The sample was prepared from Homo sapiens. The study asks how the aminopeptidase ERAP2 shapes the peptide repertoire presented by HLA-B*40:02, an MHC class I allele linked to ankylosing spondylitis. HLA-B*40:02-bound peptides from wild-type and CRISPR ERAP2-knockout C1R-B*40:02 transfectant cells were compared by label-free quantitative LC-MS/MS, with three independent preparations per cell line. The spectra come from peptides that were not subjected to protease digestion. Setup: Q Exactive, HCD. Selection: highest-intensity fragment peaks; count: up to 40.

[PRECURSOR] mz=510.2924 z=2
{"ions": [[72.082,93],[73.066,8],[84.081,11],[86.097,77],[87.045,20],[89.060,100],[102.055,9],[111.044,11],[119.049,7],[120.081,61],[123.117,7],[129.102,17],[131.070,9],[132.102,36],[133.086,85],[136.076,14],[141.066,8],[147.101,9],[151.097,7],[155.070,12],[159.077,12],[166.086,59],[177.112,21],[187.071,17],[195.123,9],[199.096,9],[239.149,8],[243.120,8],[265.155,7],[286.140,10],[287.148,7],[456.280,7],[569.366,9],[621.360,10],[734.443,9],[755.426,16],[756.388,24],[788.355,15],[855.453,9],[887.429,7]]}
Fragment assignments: 166.086 [y1]; 265.155 [y2]; 621.360 [y5]; 734.443 [y6]; 187.071 [b2]; 286.140 [b3]; 755.426 [b7]; 159.077 [a2]; 456.280 [internal DVLK]; 72.082 [V immonium]; 84.081 [K-NH3 immonium]; 86.097 [L/I immonium]; 102.055 [E immonium]; 120.081 [F immonium]
Top hit: ADVLKVEVF - high, 99%
PTMs: none | Precursor error: +0.3 ppm | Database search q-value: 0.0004 | Source protein: Eukaryotic translation initiation factor 6 (EIF6, P56537) | Location: 130-138 | Protein's organism: Homo sapiens | Precursor neutral mass: 1018.570 Da | Stretches of unproven order: A1-D2, K5-E7